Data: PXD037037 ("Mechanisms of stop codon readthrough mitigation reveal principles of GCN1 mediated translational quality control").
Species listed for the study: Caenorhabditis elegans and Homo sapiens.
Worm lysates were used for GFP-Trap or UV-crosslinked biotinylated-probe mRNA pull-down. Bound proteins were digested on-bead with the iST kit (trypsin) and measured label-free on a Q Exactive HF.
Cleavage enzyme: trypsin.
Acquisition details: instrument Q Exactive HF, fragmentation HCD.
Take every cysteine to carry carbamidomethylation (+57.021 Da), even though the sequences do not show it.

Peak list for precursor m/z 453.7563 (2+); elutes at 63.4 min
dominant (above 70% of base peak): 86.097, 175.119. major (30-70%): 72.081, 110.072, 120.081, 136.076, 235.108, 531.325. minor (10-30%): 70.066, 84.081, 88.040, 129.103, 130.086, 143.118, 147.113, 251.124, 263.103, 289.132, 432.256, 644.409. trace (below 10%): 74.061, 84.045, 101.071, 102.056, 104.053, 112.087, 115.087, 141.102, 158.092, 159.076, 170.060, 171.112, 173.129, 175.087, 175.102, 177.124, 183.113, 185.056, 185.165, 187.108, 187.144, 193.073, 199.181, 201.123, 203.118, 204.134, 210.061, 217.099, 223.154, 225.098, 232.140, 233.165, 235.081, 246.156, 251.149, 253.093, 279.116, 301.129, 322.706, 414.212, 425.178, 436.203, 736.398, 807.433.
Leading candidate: VAGYEVLR, tentative
Fragment matches: {"y1": 175.119, "y6": 736.398, "y7": 807.433, "b2": 171.112, "y1-NH3": 158.092, "a2": 143.118, "immonium V": 72.081, "immonium E-H2O": 84.045, "immonium L/I": 86.097, "immonium E": 102.056, "immonium R-NH3": 112.087, "immonium Y": 136.076}